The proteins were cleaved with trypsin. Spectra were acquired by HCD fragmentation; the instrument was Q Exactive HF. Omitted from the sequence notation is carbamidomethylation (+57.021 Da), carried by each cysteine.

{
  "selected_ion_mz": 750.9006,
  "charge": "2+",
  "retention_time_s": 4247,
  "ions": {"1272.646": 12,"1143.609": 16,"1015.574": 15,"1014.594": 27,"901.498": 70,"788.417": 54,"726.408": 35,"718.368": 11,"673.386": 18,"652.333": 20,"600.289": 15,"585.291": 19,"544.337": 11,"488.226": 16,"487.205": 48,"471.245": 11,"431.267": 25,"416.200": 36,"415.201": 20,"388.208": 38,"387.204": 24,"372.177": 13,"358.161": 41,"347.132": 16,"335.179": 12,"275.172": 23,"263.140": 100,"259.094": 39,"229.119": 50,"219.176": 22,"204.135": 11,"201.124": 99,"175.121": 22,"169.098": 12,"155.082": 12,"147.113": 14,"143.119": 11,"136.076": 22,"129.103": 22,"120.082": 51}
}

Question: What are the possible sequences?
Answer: {"DIEEIIDELK[+27.9949]AGK": 0.90}

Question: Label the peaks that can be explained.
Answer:
129.103	y1-H2O
147.113	y1
201.124	a2
204.135	y2
229.119	b2
259.094	int. EE
275.172	y3
358.161	b3
372.177	int. IEE
431.267	y4
471.245	int. EIID
487.205	b4
544.337	y5
600.289	b5
673.386	y6
788.417	y7
901.498	y8
1014.594	y9
1143.609	y10

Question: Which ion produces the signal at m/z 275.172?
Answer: Peak at m/z 275.172, assigned y3: the last 3 residues (AGK), charge 1+.

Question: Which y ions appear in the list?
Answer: y1, y2, y3, y4, y5, y6, y7, y8, y9 and y10.

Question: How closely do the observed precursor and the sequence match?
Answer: The theoretical value, m/z 750.8932, yields a relative error of +9.8 ppm.